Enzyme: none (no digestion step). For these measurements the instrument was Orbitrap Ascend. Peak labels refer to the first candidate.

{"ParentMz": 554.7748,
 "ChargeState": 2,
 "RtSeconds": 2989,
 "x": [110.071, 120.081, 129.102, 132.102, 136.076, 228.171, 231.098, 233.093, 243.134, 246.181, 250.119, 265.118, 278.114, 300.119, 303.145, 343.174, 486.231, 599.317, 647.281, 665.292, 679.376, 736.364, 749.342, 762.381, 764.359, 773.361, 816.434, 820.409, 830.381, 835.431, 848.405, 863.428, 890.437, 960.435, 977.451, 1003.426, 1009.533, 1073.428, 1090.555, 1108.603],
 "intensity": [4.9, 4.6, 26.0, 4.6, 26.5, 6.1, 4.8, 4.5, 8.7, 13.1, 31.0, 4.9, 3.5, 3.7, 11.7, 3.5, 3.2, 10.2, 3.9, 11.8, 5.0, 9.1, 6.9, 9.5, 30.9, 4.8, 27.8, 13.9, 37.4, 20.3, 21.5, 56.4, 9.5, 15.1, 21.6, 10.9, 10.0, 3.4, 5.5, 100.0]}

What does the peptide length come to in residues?
Residues: 8.

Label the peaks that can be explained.
110.071	immonium H
132.102	y1
136.076	immonium Y
243.134	y2-H2O
265.118	a2
679.376	y5
749.342	b5
816.434	y6
820.409	a6
830.381	b6-H2O
848.405	b6
960.435	b7-NH3
977.451	b7

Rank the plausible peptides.
1. YEHRYVEL (99%)